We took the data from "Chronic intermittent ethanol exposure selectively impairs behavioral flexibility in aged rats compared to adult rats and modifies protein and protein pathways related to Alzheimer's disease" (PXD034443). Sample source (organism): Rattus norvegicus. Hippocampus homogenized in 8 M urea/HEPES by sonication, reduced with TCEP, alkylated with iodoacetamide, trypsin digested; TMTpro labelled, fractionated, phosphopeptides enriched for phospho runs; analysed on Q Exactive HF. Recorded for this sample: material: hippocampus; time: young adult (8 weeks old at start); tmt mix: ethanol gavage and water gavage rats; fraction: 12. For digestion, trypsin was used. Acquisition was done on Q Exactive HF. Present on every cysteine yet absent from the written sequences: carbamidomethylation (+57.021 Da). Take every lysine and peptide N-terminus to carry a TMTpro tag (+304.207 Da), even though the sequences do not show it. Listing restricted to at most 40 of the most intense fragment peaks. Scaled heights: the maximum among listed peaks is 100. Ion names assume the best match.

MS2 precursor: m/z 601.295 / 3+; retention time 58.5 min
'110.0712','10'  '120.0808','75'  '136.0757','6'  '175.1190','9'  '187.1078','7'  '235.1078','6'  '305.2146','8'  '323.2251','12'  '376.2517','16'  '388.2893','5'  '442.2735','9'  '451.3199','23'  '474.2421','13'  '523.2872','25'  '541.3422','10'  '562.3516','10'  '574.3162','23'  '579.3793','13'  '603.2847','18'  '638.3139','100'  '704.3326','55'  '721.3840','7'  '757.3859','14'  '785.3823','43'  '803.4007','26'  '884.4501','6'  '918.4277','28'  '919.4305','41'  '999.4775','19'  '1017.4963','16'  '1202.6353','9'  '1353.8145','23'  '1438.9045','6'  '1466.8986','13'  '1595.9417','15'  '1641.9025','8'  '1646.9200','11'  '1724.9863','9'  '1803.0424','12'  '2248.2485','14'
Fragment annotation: b3 = 638.3139, immonium F = 120.0808, y6 = 704.3326, b4 = 785.3823, y8 = 918.4277, y7 = 803.4007, b2 = 523.2872, b3-64 = 574.3162, b6 = 999.4775, y5 = 603.2847, y9 = 1017.4963, b1 = 376.2517, a4 = 757.3859, y4 = 474.2421, y1 = 175.1190, intact tag = 305.2146, b4-64 = 721.3840, b5 = 884.4501
Top hit: AM[Oxidation]DFVDVTENNAR - 0.99
PTMs: oxidation on M2; Calculated monoisotopic mass: 1800.8637 Da; Backbone bonds with an ion: 10 of 12; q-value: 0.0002